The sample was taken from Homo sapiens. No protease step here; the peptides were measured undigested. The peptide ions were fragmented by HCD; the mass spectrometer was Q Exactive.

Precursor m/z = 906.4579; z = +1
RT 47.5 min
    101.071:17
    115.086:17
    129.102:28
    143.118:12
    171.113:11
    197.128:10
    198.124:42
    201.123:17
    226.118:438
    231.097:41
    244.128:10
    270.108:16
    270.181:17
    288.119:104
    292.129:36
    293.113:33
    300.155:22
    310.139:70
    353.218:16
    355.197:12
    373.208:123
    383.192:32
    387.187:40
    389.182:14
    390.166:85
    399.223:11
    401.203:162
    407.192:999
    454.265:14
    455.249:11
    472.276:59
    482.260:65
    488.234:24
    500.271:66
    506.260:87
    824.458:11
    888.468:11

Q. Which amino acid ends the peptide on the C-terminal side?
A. Y, tyrosine.

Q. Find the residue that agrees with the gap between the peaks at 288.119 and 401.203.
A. The gap amounts to 113.084; the matching residue is leucine or isoleucine (L/I) at residue mass 113.084.

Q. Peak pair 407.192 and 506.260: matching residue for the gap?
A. Measured gap 99.068 versus residue mass 99.068: a match to valine (V).

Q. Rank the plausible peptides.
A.
1. TEGIVPQY 0.99

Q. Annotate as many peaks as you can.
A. {"y2": 310.139, "y3": 407.192, "y4": 506.260, "b2": 231.097, "b3": 288.119, "b4": 401.203, "b5": 500.271, "y2-H2O": 292.129, "y3-H2O": 389.182, "b4-H2O": 383.192, "b5-H2O": 482.260, "a4": 373.208, "a5": 472.276, "int GI-CO": 143.118, "int GI": 171.113, "int VP": 197.128, "int PQ-CO": 198.124, "int PQ": 226.118, "int GIV": 270.181, "int EGI": 300.155, "int EGIV": 399.223, "imm(Q)": 101.071}

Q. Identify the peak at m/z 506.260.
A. The peak at m/z 506.260 comes from y4, that is, the last 4 residues (VPQY), charge 1+.

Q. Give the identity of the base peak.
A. m/z 407.192 corresponds to y3, i.e. the last 3 residues (PQY), charge 1+.

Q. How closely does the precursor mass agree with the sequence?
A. Calculated m/z 906.4567 implies an error of +1.3 ppm.